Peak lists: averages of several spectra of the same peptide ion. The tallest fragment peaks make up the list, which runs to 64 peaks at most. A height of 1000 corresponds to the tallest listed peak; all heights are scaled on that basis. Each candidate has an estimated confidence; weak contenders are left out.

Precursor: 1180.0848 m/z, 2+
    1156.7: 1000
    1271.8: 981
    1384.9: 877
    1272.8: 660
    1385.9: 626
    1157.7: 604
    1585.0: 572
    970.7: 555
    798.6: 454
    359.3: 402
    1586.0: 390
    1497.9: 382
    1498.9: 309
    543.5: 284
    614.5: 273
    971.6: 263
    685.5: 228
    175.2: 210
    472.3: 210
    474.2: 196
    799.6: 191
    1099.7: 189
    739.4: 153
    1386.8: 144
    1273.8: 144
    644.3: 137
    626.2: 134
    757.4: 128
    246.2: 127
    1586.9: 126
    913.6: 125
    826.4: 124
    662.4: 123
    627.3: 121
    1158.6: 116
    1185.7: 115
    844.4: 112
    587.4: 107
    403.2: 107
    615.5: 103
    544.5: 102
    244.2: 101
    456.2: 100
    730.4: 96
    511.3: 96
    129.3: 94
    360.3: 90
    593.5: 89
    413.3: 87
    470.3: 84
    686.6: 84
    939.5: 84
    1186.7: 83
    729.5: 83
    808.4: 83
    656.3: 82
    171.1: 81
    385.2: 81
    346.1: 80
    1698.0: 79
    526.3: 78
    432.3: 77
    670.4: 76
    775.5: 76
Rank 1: STAGDDDLSLLDGEGDLAAAILAR, 99%
Mods: none
Intensity explained: 79%
Fragment ions:
* 1156.7 = y12
* 1271.8 = y13
* 1384.9 = y14
* 1272.8 = y13 isotope
* 1385.9 = y14 isotope
* 1157.7 = y12 isotope
* 1585.0 = y16
* 970.7 = y10
* 798.6 = y8
* 359.3 = y3
* 1586.0 = y16 isotope
* 1497.9 = y15
* 1498.9 = y15 isotope
* 543.5 = y5
* 614.5 = y6
* 971.6 = y10 isotope
* 685.5 = y7
* 175.2 = y1
* 472.3 = y4
* 799.6 = y8 isotope
* 1099.7 = y11
* 644.3 = b7-18
* 757.4 = b8-18
* 246.2 = y2
* 913.6 = y9
* 662.4 = b7
* 844.4 = b9-18
* 615.5 = y6 isotope
* 544.5 = y5 isotope
* 360.3 = y3 isotope
* 686.6 = y7 isotope
* 171.1 = b2-18
* 1698.0 = y17
* 526.3 = y5-17
* 432.3 = b5
* 775.5 = b8

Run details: The sample was obtained from Zea mays. Precursor fragmentation: HCD. Expect fragment mass errors of up to 0.5 m/z.